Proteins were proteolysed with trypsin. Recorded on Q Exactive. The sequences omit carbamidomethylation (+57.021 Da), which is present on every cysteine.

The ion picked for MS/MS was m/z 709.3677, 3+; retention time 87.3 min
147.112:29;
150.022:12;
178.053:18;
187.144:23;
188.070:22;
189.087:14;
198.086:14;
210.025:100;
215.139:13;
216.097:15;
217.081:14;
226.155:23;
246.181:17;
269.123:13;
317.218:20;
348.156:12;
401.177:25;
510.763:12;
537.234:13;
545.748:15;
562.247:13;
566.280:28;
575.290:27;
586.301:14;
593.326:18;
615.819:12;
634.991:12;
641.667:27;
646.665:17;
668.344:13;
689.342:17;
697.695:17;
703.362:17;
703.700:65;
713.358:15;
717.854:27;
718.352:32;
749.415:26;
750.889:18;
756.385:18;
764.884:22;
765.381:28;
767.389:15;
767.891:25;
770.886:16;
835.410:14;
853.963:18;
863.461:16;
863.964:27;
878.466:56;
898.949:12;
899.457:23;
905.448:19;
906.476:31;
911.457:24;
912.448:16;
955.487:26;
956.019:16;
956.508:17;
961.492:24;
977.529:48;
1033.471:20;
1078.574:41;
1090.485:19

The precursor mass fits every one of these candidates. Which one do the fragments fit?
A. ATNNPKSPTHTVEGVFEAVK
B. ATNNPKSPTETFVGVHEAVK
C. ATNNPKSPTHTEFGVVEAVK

ATNNPKSPTHTVEGVFEAVK (A).

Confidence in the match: very strong
Fragment matches:
mz,ion
147.112,y1
198.086,int TN-H2O
216.097,int TN
226.155,int PK
246.181,y2
269.123,b3-H2O
317.218,y3
348.156,int FEA
401.177,b4
566.280,b11-H2O++
575.290,b11++
593.326,y5
615.819,b12-H2O++
689.342,b13++
703.362,precursor-H2O+++
703.700,precursor-NH3+++
713.358,b7
717.854,b14++
718.352,b14++ M+1
749.415,y7
750.889,y14++
767.389,b15++
767.891,b15++ M+1
863.461,y16++
863.964,y16++ M+1
878.466,y8
905.448,b17++
911.457,b9
977.529,y9
1078.574,y10